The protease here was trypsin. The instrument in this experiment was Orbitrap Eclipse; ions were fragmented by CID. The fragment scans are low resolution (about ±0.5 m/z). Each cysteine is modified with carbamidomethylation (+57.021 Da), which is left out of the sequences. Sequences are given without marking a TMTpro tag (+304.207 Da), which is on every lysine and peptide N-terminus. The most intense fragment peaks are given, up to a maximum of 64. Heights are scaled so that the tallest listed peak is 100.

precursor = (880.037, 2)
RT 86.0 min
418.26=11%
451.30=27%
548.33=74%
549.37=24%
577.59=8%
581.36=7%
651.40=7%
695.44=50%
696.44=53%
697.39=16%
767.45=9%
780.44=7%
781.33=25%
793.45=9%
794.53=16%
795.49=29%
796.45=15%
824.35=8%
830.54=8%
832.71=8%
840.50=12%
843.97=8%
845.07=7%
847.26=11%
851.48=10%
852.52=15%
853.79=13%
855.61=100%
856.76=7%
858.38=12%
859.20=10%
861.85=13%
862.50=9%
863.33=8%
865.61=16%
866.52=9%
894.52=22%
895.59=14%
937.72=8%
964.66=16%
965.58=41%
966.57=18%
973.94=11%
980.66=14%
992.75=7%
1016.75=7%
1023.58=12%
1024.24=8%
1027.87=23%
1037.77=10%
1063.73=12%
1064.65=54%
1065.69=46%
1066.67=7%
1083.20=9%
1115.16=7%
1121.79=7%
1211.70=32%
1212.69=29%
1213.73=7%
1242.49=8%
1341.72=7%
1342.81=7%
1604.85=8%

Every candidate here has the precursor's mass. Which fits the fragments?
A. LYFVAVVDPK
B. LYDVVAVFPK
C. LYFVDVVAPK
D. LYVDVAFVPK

Option B: LYDVVAVFPK. b and y ion matches: 7 for A, 16 for B, 6 for C and 12 for D.

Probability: 0.99
Fragment ions: 451.30 = y1, 548.33 = y2, 695.44 = y3, 794.53 = y4, 865.61 = y5, 964.66 = y6, 1063.73 = y7, 1341.72 = y9, 418.26 = b1, 581.36 = b2, 696.44 = b3, 795.49 = b4, 894.52 = b5, 965.58 = b6, 1064.65 = b7, 1211.70 = b8, 767.45 = a4, 549.37 = y2 iso1, 697.39 = b3 iso1, 796.45 = b4 iso1, 866.52 = y5 iso1, 895.59 = b5 iso1, 966.57 = b6 iso1, 1065.69 = b7 iso1, 1212.69 = b8 iso1, 1342.81 = y9 iso1